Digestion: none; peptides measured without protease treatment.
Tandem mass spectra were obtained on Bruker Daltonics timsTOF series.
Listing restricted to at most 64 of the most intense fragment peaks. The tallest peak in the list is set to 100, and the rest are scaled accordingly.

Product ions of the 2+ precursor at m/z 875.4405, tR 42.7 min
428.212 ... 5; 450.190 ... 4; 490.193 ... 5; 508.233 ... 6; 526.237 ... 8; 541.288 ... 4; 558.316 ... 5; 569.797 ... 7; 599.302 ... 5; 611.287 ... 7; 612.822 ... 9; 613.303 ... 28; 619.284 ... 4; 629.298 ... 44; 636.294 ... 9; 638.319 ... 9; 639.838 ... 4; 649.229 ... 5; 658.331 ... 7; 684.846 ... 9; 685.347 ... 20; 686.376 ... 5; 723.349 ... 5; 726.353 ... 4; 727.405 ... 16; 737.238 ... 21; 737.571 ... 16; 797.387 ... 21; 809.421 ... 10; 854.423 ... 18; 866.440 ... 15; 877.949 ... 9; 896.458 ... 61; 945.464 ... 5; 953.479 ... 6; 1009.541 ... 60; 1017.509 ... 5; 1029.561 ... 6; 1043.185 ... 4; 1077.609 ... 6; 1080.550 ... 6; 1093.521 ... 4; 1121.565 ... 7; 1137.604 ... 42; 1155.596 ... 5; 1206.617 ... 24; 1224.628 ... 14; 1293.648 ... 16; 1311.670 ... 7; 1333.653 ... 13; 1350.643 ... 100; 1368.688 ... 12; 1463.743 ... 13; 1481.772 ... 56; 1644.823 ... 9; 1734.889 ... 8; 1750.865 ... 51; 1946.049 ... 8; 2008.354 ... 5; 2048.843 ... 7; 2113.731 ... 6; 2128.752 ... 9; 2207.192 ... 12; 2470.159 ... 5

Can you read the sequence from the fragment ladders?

Precursor neutral mass is 1748.866 Da (m/z 875.4405, charge state 2+).

In the y series, reading runs from the C-terminus and begins at water plus a proton (19.018):
y(n) 526.237: +507.219 = a gap, left open
y(n) 854.423: +328.186 = a gap, left open
y(n) 953.479: +99.056 = V
y(n) 1121.565: +168.086 = maybe A + P; order not shown
MH+ exceeds the last y ion by 628.31, corresponding to a gap, left open

b series from the N-terminal end, starting value H+ (1.007):
b(n) 629.298: +628.291 = a gap, left open
b(n) 726.353: +97.055 = P
b(n) 797.387: +71.034 = A
b(n) 896.458: +99.071 = V
b(n) 1009.541: +113.083 = L/I
b(n) 1137.604: +128.063 = Q
b(n) 1224.628: +87.024 = S
b(n) 1311.670: +87.042 = S
b(n) 1368.688: +57.018 = G
b(n) 1481.772: +113.084 = L/I
b(n) 1644.823: +163.051 = Y
Last b ion to whole peptide (MH+, less water): 87.04 = S

Reading, N- to C-terminus: <628.291>PAVLQSSGLYS (unresolved stretches are given as masses). L stands for leucine or isoleucine, which have the same mass.

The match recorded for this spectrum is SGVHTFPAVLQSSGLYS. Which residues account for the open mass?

SGVHTF accounts for the 628.291 gap (calc. 628.297).
Calculated mass 1748.873 Da; observed 1748.866 Da.

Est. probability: 99%
Fragment annotation: 526.237 (y5) | 854.423 (y8) | 953.479 (y9) | 1121.565 (y11) | 629.298 (b6) | 726.353 (b7) | 797.387 (b8) | 896.458 (b9) | 1009.541 (b10) | 1137.604 (b11) | 1224.628 (b12) | 612.822 (b12++) | 1311.670 (b13) | 1368.688 (b14) | 684.846 (b14++) | 1481.772 (b15) | 1644.823 (b16) | 508.233 (y5-H2O) | 611.287 (b6-H2O) | 1206.617 (b12-H2O) | 1293.648 (b13-H2O) | 1350.643 (b14-H2O) | 1463.743 (b15-H2O) | 866.440 (precursor-H2O++)